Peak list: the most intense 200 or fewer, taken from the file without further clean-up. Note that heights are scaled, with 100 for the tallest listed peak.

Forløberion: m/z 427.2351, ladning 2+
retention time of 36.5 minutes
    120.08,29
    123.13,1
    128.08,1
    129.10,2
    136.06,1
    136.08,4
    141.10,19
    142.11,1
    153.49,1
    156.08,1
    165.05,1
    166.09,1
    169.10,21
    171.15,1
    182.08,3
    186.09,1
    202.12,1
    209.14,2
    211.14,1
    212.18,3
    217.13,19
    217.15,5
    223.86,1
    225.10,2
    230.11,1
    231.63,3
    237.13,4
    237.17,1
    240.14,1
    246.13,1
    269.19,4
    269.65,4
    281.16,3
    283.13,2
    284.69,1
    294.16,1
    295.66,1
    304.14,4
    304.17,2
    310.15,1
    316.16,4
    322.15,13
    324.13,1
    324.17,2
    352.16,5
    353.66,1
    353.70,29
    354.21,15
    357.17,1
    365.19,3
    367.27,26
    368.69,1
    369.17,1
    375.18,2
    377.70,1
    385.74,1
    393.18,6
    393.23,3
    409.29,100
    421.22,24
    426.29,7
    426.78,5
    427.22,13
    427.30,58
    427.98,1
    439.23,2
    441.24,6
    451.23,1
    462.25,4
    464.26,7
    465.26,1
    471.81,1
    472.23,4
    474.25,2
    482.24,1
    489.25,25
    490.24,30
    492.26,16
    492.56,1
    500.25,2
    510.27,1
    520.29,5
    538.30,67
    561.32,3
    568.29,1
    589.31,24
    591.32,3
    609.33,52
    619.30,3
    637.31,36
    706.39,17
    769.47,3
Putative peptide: FPAPSHVV
Certainty: confident, 99%
Lower-ranked matches: n/a
Mods: none
Error: +7.3 ppm
Cleavages seen: 7 of 7
Source protein: Testis-expressed protein 264 (TEX264, Q9Y6I9)
Location: 125-132
Measured neutral mass: 852.456 Da
Peak identities: a2 (217.13), y2 (217.15), y5^2+ (269.65), b6-18^2+ (310.15), b3 (316.16), int(PSH) (322.15), int(SHV) (324.17), y7^2+ (353.70), y3 (354.21), b7^2+ (368.69), int(PSHV) (421.22), y4 (441.24), b5-18 (482.24), int(PAPSH) (490.24), b5 (500.25), y5-18 (520.29), y5 (538.30), int(PAPSHV) (589.31), y6 (609.33), b6-18 (619.30), b6 (637.31), y7 (706.39)

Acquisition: Sample species: Homo sapiens. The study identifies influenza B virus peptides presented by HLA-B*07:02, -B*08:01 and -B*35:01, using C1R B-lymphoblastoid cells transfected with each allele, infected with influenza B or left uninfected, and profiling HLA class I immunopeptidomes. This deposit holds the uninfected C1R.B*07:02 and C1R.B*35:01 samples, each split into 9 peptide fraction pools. Sample conditions: strain: C1R.B*35:01; material: B-lymphoblastoid cells; genotype: transfected with HLA-B*35:01; treatment: uninfected; extract: HLA class I peptides immunopurified with W6/32 antibody; fraction: pool 5. Keep in mind that nobody digested this sample with a protease before measuring it. MS instrument: Q Exactive.